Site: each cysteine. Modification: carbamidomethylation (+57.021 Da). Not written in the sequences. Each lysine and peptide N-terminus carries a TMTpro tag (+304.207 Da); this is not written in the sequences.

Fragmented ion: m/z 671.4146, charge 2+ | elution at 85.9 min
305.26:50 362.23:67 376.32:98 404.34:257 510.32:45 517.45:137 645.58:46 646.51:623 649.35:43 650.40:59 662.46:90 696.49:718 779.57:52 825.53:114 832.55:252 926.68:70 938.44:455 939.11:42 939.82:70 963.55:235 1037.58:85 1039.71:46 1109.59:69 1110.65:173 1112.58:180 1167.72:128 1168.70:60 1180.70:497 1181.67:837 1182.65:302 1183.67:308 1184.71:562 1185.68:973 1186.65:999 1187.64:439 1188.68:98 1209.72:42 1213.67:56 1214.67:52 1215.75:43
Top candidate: TLFLFIAGR (90%)
Modifications: only the fixed ones | Formula: C59[13C]7H105N13[15N]2O14 | Precursor mass error: +0.4 ppm | Bonds covered: 5 of 8 | Protein: Glycogen [starch] synthase, liver (Gys2, Q8VCB3) | Organism: Mus musculus
Peaks accounted for:
mz,ion
649.35,b3-NH3+
662.46,prec-H2O++
779.57,b4+
926.68,b5+
1039.71,b6+
1110.65,b7+
1167.72,b8+
1168.70,b8+ isotope

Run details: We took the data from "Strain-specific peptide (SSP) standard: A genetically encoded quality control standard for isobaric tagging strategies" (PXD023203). The origin of the sample is Mus musculus. The sample: material: liver; mixed channels: liver from 8 mouse strains (129S1/SvImJ, A/J, C57BL/6J, CAST/EiJ, NOD/ShiLtJ, NZO/HlLtJ, PWK/PhJ, WSB/EiJ). The proteins had been digested by trypsin. Fragment spectra were generated by CID and measured on Orbitrap Eclipse. Fragments were measured at unit resolution, so match them within 0.5 m/z.